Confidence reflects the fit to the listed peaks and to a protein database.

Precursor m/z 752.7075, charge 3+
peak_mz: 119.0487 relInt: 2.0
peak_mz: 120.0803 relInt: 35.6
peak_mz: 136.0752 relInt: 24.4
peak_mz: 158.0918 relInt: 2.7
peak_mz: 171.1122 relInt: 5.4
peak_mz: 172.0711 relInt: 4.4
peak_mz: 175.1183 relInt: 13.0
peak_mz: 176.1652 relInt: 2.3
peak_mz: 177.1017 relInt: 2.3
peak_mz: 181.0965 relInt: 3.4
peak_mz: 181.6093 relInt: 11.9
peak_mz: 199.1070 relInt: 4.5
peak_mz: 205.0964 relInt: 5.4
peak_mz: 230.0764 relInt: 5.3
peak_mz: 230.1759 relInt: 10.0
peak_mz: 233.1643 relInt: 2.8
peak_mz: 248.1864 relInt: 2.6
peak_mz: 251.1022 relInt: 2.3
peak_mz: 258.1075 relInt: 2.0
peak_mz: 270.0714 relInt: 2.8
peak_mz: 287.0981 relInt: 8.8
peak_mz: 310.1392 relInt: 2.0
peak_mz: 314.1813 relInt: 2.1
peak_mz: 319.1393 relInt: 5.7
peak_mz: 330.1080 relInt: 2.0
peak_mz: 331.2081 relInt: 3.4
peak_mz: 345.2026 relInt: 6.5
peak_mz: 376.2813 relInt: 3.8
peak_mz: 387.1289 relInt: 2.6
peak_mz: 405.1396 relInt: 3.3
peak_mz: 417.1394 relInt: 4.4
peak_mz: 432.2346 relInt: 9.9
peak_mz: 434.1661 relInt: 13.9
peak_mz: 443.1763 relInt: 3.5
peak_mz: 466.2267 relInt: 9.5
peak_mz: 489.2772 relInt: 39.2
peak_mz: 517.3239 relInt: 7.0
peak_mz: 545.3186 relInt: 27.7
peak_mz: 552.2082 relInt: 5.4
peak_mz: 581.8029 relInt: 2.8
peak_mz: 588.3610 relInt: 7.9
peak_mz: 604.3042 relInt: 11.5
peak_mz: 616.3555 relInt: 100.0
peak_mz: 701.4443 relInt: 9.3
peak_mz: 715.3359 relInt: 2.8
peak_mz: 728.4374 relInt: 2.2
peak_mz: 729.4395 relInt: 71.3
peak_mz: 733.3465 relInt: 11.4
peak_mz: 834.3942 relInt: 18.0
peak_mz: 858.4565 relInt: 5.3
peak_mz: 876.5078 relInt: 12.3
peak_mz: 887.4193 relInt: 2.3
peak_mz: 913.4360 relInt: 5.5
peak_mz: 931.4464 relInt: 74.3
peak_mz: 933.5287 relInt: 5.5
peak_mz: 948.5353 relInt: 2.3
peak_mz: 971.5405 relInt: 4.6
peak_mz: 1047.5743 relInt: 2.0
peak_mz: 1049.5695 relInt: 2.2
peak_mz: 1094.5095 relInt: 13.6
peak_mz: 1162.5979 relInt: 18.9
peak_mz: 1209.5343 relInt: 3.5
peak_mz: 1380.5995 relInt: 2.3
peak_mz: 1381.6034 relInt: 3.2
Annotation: 175.1183 y1 +R | 331.2081 y3 +GV | 489.2772 y5 +GT | 604.3042 y6 +D | 733.3465 y7 +E | 834.3942 y8 +T | 931.4464 y9 +P | 466.2267 y9++ | 1094.5095 y10 +Y | 1209.5343 y11 +D | 1380.5995 y13 +GN | 345.2026 b1 +[TMT6plex]-D | 432.2346 b2 +S | 545.3186 b3 +L | 616.3555 b4 +A | 729.4395 b5 +I | 876.5078 b6 +F | 933.5287 b7 +G | 1047.5743 b8 +N | 1162.5979 b9 +D | 158.0918 y1-NH3 | 314.1813 y3-NH3 | 715.3359 y7-H2O | 913.4360 y9-H2O | 517.3239 a3 | 171.1122 int. PT-CO | 172.0711 int. GN | 177.1017 int. FG-CO | 181.0965 int. PT-H2O | 199.1070 int. PT | 205.0964 int. FG | 230.0764 int. ND | 287.0981 int. GND | 319.1393 int. FGN | 434.1661 int. FGND | 443.1763 int. PTED | 120.0803 F immonium | 136.0752 Y immonium | 1381.6034 y13 13C
Proposed peptides:
1) [TMT6plex]-DSLAIFGNDYPTEDGTGVR	99%
Intensity explained: 86%; Bonds covered: 16 of 18; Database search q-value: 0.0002; Observed mass: 2255.101 Da; Order taken from the database: G15-T16, G17-V18

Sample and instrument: This sample is of Escherichia coli origin. The study tests how a high-abundance recombinant protein (BSA) interferes with quantification of E. coli host cell proteins in TMT-multiplexed carrier-proteome experiments. It compares MS2 and MS3 (SPS with real-time search) acquisition methods and introduces an interference detection channel to flag co-isolation and co-fragmentation. The sample: strain: DH5-alpha; material: cell lysate digest; medium: LB broth. Digestion of the proteins employed trypsin. MS/MS on Orbitrap Fusion, fragmentation by HCD.